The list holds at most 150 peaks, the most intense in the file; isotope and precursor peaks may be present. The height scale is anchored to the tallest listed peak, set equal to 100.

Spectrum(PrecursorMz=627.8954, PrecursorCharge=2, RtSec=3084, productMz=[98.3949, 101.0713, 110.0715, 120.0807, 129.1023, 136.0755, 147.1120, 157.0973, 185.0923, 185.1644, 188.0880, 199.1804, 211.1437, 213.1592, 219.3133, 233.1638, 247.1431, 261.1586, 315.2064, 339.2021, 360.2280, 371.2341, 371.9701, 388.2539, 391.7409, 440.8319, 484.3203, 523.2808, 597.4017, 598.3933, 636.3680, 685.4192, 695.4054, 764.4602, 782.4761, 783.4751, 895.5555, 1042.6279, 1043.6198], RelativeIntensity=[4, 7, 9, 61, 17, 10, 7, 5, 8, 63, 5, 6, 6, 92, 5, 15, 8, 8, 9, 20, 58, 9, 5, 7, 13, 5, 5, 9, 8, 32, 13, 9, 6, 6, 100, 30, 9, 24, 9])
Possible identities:
#1 IVFLPSPIQLK (confidence 0.99)
Mods: none; Chemical formula: C62H103N13O14; Calculated mass: 1253.7747 Da; Mass error: +1.2 ppm; Intensity explained: 86%; Bond coverage: 7 of 10; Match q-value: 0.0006
What each peak is: imm Q = 101.0713 | imm F = 120.0807 | y1-H2O = 129.1023 | y1 = 147.1120 | PS-CO internal = 157.0973 | PS internal = 185.0923 | a2 = 185.1644 | LP internal = 211.1437 | b2 = 213.1592 | FL-CO internal = 233.1638 | VF internal = 247.1431 | FL internal = 261.1586 | PIQ internal = 339.2021 | b3 = 360.2280 | y3 = 388.2539 | y7^2 = 391.7409 | y5 = 598.3933 | PSPIQL internal = 636.3680 | y6 = 685.4192 | y7-H2O = 764.4602 | y7 = 782.4761 | y7+i = 783.4751 | y8 = 895.5555 | y9 = 1042.6279

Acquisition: The study's record names Anaerostipes caccae and Pseudoramibacter alactolyticus. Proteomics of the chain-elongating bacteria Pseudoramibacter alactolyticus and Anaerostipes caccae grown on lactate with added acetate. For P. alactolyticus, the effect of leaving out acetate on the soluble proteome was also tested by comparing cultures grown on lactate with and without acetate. Conditions of this sample: material: cells; time: mid-exponential phase. Proteins were digested with trypsin. The mass spectrometer used was Q Exactive, with HCD as the fragmentation method.